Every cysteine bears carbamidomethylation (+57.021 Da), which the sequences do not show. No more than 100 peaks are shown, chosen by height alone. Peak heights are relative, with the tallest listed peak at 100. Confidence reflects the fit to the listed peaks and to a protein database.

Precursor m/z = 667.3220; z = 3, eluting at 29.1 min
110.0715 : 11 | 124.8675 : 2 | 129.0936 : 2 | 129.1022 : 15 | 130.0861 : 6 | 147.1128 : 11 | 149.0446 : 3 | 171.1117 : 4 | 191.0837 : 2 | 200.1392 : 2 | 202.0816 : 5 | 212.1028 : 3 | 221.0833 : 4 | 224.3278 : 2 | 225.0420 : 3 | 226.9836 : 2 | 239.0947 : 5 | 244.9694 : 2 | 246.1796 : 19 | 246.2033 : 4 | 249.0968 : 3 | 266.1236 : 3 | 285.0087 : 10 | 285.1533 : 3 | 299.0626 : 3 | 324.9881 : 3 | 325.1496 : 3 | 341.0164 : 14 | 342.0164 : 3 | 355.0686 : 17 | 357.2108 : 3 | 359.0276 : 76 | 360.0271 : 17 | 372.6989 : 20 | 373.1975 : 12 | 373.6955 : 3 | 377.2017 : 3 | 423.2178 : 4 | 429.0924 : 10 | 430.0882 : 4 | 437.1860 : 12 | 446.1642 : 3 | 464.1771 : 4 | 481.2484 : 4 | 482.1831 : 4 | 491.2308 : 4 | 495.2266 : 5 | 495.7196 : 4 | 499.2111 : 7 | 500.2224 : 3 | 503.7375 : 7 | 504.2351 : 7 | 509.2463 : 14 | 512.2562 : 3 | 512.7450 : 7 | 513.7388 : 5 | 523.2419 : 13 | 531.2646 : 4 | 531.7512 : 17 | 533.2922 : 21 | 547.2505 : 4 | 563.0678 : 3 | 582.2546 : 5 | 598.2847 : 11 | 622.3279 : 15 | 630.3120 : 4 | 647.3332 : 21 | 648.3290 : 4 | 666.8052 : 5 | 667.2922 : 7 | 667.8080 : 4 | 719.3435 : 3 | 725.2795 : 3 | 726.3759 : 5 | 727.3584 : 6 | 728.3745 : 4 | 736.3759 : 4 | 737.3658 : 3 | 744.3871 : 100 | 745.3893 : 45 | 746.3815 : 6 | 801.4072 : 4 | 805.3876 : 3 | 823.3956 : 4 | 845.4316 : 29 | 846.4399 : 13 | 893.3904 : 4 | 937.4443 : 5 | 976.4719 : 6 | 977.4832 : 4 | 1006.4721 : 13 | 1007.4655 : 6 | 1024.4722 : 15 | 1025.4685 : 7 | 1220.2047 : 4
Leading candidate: LGNSHINSNSMTPNGTEVK (confidence 99%)
Mods: none
Calculated monoisotopic mass: 1998.9429 Da
Precursor error: +0.6 ppm
Cleavages seen: 14 of 18
Organism: Homo sapiens
Observed mass: 1998.944 Da
Fragment ions: 147.11 [y(1)]; 246.18 [y(2)]; 533.29 [y(5)]; 647.33 [y(6)]; 744.39 [y(7)]; 372.70 [y(7)^2+]; 845.43 [y(8)]; 423.22 [y(8)^2+]; 976.47 [y(9)]; 171.11 [b(2)]; 285.15 [b(3)]; 509.25 [b(5)]; 622.33 [b(6)]; 736.38 [b(7)]; 823.40 [b(8)]; 937.44 [b(9)]; 1024.47 [b(10)]; 512.75 [b(10)^2+]; 129.10 [y(1)-H2O]; 130.09 [y(1)-NH3]; 357.21 [y(3)-H2O]; 630.31 [y(6)-NH3]; 726.38 [y(7)-H2O]; 727.36 [y(7)-NH3]; 523.24 [y(10)-H2O^2+]; 737.37 [y(14)-H2O^2+]; 491.23 [b(5)-H2O]; 719.34 [b(7)-NH3]; 805.39 [b(8)-H2O]; 1006.47 [b(10)-H2O]; 503.74 [b(10)-H2O^2+]; 504.24 [b(10)-NH3^2+]; 481.25 [a(5)]; 202.08 [internal NS]; 212.10 [internal PN]; 499.21 [internal PNGTE]; 598.28 [internal PNGTEV]; 110.07 [imm. H]; 373.20 [y(7)^2+ M+1]; 373.70 [y(7)^2+ M+2]; 745.39 [y(7) M+1]; 846.44 [y(8) M+1]; 977.48 [y(9) M+1]; 1025.47 [b(10) M+1]

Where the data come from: The sample was sourced from Homo sapiens. The digest was prepared with trypsin. Fragmentation technique: HCD.